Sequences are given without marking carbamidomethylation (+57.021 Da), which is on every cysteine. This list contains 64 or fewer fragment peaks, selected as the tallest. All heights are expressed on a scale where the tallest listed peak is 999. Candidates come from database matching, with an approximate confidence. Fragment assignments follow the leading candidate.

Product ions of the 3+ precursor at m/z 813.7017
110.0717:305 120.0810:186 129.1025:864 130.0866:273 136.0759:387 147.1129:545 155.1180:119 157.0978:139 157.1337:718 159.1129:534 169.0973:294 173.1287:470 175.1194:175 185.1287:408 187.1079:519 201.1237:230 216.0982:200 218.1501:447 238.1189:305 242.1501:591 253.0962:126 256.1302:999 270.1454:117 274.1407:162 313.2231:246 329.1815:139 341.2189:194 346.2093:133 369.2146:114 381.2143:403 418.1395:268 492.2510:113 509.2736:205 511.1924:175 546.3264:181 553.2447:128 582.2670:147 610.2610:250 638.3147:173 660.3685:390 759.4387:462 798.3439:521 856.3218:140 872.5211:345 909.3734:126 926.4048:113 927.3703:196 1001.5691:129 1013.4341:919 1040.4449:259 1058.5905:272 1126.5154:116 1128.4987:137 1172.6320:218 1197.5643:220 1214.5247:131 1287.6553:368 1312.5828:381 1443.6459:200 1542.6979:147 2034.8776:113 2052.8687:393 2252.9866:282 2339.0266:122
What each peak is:
110.0717 H immonium
129.1025 y1-H2O
130.0866 y1-NH3
136.0759 Y immonium
147.1129 y1
157.1337 int AI-CO
159.1129 a2
169.0973 b2-H2O
185.1287 int AI
187.1079 b2
201.1237 y2-NH3
216.0982 int SQ
218.1501 y2
256.1302 b3-H2O
274.1407 b3
329.1815 int ISQ
369.2146 b4-H2O
381.2143 y3
418.1395 int QCE
492.2510 y4-NH3
509.2736 y4
638.3147 y5
798.3439 y6
909.3734 y7-NH3
926.4048 y7
1013.4341 y8
1126.5154 y9
1197.5643 y10
1312.5828 y11
1443.6459 y12
1542.6979 y13
2034.8776 y19-H2O
2052.8687 y19
2252.9866 y21
Match: VSSLGSGGDHVMDAISQCEQYAK
Confidence: secure
PTMs: only the fixed ones; Chemical formula: C100H159N29O38S2; Monoisotopic mass: 2438.0842 Da; Error: -0.4 ppm; Explained intensity: 63%; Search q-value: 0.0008; Order not shown by the fragments: V1-S2, G5-H10

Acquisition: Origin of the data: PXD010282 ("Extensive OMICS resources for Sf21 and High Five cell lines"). Species listed for the study: Spodoptera frugiperda and Trichoplusia ni. Experimental condition: strain: Sf21; material: cells; extract: tryptic peptides, high pH reversed-phase prefractionated; method: MaxQuant Andromeda peak list, HCD FTMS. The proteins were cleaved with trypsin. Fragment peaks have been charge-reduced to 1+ wherever their charge could be determined.